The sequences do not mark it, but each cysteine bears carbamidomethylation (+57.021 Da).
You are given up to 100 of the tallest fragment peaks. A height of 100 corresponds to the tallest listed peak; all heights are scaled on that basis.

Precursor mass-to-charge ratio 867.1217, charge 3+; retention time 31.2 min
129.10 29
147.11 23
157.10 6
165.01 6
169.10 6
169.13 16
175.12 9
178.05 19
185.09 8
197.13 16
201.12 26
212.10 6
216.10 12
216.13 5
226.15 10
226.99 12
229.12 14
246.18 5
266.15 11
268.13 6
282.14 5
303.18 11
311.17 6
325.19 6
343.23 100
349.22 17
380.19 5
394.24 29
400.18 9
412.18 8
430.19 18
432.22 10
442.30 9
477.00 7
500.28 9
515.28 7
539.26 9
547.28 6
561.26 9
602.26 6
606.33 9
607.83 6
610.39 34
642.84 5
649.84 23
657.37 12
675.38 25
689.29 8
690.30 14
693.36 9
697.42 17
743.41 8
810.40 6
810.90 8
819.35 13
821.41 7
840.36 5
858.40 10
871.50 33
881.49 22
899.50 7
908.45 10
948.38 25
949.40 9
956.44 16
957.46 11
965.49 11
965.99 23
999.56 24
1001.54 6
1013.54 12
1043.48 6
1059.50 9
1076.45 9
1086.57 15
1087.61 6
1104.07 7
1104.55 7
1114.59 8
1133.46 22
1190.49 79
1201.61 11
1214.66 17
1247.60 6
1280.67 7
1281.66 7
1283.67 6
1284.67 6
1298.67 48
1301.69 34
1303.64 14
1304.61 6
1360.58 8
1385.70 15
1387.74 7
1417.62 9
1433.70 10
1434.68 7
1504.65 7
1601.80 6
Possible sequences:
- KPPAPPSPVQSQSPSTNW(+15.99)SPAVPVK, probability 90%
PTMs: oxidation on W18
Chemical formula: C117H183N31O36
Calculated mass: 2598.3442 Da
Error: -0.4 ppm
Intensity explained: 54%
Bond coverage: 17 of 24
Organism: Homo sapiens
Ion assignments:
147.11  y1+
246.18  y2+
343.23  y3+
442.30  y4+
610.39  y6+
697.42  y7+
899.50  y8+
1013.54  y9+
1114.59  y10+
1201.61  y11+
1298.67  y12+
649.84  y12++
1385.70  y13+
693.36  y13++
226.15  b2+
394.24  b4+
675.38  b7+
871.50  b9+
999.56  b10+
500.28  b10++
1214.66  b12+
607.83  b12++
1301.69  b13+
129.10  y1-H2O+
881.49  y8-H2O+
1280.67  y12-H2O+
1281.66  y12-NH3+
657.37  b7-H2O+
1283.67  b13-H2O+
1284.67  b13-NH3+
642.84  b13-NH3++
157.10  PS-CO internal
169.10  PA internal
169.13  PV-CO internal
185.09  PS internal
197.13  PV internal
216.10  QS internal
266.15  PPA internal
282.14  PPS internal
325.19  PVQ internal
400.18  SQSP internal
547.28  PPAPPS internal
602.26  PSTNW(+15.99) internal
606.33  PPSPVQ internal
689.29  PSTNW(+15.99)S internal

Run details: Material from Homo sapiens was analysed. Digestion of the proteins employed trypsin. Data were collected with HCD fragmentation on Orbitrap Exploris 480.